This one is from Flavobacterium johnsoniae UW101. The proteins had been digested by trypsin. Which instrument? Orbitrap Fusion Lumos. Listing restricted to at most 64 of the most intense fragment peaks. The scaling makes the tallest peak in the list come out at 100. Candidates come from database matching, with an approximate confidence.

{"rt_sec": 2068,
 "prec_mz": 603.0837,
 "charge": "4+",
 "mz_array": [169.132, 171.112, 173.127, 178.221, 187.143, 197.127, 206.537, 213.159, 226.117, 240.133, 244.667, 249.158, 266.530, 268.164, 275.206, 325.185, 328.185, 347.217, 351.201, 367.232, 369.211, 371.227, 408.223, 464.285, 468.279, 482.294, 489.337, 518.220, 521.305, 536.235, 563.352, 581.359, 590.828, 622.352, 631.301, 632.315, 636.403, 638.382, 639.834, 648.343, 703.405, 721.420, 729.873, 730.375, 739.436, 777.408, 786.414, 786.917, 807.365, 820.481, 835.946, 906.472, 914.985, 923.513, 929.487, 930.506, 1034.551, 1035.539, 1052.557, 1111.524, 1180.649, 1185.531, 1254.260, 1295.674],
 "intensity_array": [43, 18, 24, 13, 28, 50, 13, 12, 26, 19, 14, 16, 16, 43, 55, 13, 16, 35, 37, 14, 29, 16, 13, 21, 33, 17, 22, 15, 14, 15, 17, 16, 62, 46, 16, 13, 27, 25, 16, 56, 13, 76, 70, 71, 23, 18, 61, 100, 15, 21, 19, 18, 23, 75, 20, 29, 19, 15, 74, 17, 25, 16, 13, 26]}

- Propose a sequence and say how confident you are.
  - VPVATIGTVLYDKEGTEFTIKK 98%

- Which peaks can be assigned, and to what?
  169.132: a2, 171.112: int. VA, 197.127: b2, 213.159: int. VL, 268.164: int. PVA, 275.206: y2, 367.232: b4, 369.211: int. PVAT, 371.227: int. IGTV, 468.279: b5, 482.294: int. PVATI, 489.337: y4, 536.235: int. YDKE, 563.352: b6-H2O, 581.359: b6, 590.828: y10 2+, 636.403: y5, 638.382: b7, 639.834: y11-NH3 2+, 648.343: y11 2+, 721.420: b8-H2O, 729.873: y12 2+, 730.375: y12 2+ isotope, 739.436: b8, 777.408: y13-H2O 2+, 786.414: y13 2+, 786.917: y13 2+ isotope, 820.481: b9-H2O, 835.946: y14 2+, 906.472: y16-NH3 2+, 914.985: y16 2+, 923.513: y8, 1034.551: y9-H2O, 1052.557: y9, 1180.649: y10, 1295.674: y11

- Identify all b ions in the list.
  b2, b4, b5, b6, b7 and b8.

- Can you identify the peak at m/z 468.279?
  You are looking at b5 at m/z 468.279, which corresponds to the first 5 residues (VPVAT), charge 1+.

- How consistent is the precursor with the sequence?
  From the calculated m/z, 603.0873, an error of -6.0 ppm follows.